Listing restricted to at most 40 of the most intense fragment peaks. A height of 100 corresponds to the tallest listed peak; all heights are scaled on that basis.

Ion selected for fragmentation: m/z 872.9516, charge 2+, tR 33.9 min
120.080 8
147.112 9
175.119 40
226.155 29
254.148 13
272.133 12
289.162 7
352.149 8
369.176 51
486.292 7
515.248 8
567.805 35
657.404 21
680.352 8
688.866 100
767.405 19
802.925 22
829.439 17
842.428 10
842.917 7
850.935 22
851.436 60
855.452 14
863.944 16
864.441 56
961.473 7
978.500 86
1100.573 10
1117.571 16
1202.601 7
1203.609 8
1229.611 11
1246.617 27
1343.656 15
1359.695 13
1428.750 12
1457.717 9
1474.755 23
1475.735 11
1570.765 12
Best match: [+26.0157]-NLDIERPTYTNLNR, probability 0.85
Mods: an acetaldehyde adduct on the N-terminus; Calculated mass: 1743.8904 Da; Intensity explained: 63%; Backbone bonds with an ion: 9 of 13; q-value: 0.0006; Precursor neutral mass: 1743.889 Da; Order taken from the database: I4-E5, P7-T10
Annotated peaks: y11²⁺ at 688.866, y8 at 978.500, b3 at 369.176, y1 at 175.119, y9²⁺ at 567.805, a2 at 226.155, y10-NH3 at 1246.617, y13²⁺ at 802.925, b6 at 767.405, y9-NH3 at 1117.571, precursor-H2O²⁺ at 863.944, b11 at 1343.656, y11-NH3 at 1359.695, b2 at 254.148, y2-NH3 at 272.133, b13 at 1570.765, b10 at 1229.611, b3-NH3 at 352.149, y11-NH3²⁺ at 680.352, y8-NH3 at 961.473, y2 at 289.162

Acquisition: Material from Mus musculus was analysed. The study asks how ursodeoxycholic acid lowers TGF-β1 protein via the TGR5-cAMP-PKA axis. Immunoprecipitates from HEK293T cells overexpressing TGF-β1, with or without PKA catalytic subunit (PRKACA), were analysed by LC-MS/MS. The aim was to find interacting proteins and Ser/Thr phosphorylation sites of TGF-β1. Protein digestion was performed with trypsin. How were the spectra acquired? On Orbitrap Fusion Lumos, using HCD.